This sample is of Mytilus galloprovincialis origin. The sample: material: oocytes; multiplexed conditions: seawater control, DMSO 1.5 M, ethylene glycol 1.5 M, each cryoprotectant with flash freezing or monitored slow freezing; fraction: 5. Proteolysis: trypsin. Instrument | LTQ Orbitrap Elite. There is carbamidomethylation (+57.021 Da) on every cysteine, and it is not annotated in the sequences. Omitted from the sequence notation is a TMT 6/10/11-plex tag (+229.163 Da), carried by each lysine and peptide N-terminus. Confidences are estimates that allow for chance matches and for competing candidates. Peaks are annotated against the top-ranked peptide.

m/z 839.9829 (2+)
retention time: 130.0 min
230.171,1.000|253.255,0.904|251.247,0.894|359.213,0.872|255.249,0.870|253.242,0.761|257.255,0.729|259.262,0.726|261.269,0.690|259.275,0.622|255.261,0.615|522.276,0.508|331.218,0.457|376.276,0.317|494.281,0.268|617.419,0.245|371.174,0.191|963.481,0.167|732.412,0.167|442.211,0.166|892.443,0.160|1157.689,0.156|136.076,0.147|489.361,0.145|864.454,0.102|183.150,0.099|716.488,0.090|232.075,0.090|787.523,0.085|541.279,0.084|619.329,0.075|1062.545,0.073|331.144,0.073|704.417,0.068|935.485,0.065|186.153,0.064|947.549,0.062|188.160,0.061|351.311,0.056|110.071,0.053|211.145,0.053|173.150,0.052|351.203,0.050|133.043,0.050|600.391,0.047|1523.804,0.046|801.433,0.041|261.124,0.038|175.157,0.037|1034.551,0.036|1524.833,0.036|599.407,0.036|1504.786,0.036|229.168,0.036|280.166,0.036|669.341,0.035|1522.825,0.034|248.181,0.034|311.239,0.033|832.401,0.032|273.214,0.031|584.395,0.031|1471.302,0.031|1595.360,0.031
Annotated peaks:
  376.276 y1
  489.361 y2
  617.419 y3
  716.488 y4
  787.523 y5
  947.549 y6
  1157.689 y8
  359.213 b1
  522.276 b2
  619.329 b3
  732.412 b4
  892.443 b5
  963.481 b6
  1062.545 b7
  599.407 y3-H2O
  600.391 y3-NH3
  331.218 a1
  494.281 a2
  704.417 a4
  864.454 a5
  935.485 a6
  1034.551 a7
  331.144 int. CAV
  371.174 int. PLC
  442.211 int. PLCA
  541.279 int. PLCAV
  669.341 int. PLCAVQ
  133.043 immonium C(cam)
  136.076 immonium Y
  230.171 whole tag
Ranking: {"EYPLCAVQLK": "confident"}
Precursor mass error: -1.0 ppm
Explained intensity: 43%
Organism: Mytilus galloprovincialis